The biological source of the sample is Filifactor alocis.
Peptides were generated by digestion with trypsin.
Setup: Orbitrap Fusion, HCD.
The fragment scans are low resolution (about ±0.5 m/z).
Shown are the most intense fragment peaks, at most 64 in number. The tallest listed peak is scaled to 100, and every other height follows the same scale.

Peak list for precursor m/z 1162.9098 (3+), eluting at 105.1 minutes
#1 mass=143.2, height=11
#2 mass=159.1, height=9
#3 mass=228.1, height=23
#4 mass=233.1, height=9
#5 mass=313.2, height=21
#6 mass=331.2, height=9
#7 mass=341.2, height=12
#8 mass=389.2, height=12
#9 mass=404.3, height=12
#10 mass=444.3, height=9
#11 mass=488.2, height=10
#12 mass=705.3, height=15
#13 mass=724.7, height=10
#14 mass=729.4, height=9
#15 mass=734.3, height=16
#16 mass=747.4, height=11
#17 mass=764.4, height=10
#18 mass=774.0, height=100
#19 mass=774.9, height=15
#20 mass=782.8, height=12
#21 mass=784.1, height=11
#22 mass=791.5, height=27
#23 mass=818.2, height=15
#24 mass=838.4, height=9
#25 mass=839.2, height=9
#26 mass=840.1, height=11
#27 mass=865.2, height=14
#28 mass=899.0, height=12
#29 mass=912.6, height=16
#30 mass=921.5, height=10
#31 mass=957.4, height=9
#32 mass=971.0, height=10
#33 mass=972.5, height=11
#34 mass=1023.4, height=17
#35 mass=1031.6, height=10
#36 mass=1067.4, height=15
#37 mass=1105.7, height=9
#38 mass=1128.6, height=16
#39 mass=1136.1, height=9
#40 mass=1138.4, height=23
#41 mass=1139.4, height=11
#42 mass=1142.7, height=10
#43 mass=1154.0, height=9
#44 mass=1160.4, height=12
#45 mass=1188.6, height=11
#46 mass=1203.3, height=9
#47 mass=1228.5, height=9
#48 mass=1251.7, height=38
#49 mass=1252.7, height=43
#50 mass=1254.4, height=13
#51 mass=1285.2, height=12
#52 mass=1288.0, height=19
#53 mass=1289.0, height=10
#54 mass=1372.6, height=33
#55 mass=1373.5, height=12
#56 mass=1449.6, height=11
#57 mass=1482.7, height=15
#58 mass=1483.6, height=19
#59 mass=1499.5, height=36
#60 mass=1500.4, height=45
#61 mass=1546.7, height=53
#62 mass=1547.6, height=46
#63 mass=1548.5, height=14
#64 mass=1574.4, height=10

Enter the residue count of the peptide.
A total of 31 residues.

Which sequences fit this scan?
KITM[Oxidation]DEFWALNTDIFVPAAM[Oxidation]ENVLTAETVGK (firm)

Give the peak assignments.
- 159.1: imm. W
- 705.3: y7
- 734.3: b6
- 774.0: y15^2+
- 791.5: b13^2+
- 921.5: b15^2+
- 971.0: b16^2+
- 1067.4: b8
- 1138.4: b9
- 1139.4: b9 iso1
- 1160.4: y11
- 1228.5: b21^2+
- 1251.7: b10
- 1449.6: y14
- 1499.5: y27^2+
- 1546.7: y15
- 1547.6: y15 iso1

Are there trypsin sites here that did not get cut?
Count: 1. Location: after K1.